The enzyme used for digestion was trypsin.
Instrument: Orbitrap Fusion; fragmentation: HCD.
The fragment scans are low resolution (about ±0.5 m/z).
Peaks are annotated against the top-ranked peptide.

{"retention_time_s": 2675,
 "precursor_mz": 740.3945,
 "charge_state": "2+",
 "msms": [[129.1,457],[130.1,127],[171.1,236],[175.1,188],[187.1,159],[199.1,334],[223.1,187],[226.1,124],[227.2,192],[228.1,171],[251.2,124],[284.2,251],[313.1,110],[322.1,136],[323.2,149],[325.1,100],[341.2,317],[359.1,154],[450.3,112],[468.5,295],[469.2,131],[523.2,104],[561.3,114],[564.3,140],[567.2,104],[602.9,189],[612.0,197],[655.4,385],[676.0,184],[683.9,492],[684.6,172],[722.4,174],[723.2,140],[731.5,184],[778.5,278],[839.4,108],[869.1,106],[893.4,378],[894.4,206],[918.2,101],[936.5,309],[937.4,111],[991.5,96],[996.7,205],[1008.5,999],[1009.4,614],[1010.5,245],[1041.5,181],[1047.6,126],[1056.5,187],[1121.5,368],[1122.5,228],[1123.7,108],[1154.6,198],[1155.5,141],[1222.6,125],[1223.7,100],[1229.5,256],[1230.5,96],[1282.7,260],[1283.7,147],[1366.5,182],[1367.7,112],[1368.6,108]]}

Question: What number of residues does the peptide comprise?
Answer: Number of residues: 13.

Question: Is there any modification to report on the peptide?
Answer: No modifications to list.

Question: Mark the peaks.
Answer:
y1: 175.1
y2: 322.1
y3: 450.3
y4: 564.3
y6: 778.5
y7: 893.4
y8: 1008.5
y9: 1121.5
y9++: 561.3
y10: 1222.6
y10++: 612.0
y11++: 655.4
y12: 1366.5
y12++: 683.9
b2: 171.1
b4: 359.1
y8-NH3: 991.5
b4-H2O: 341.2
prec-H2O++: 731.5
y7 M+1: 894.4
y8 M+1: 1009.4
y9 M+1: 1122.5
y10 M+1: 1223.7
y12 M+1: 1367.7

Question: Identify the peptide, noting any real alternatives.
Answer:
#1 IGSTIDDTINKFR (99%)

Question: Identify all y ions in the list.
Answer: y1, y2, y3, y4, y6, y7, y8, y9, y10, y11 and y12.

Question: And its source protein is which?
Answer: Clathrin interactor 1 S homeolog (clint1.S, Q63ZU4), residues 208 to 220; it is shared, with other genes numbering 1.

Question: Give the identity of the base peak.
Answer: The identity of the m/z 1008.5 peak is y8: the last 8 residues (DDTINKFR), charge 1+.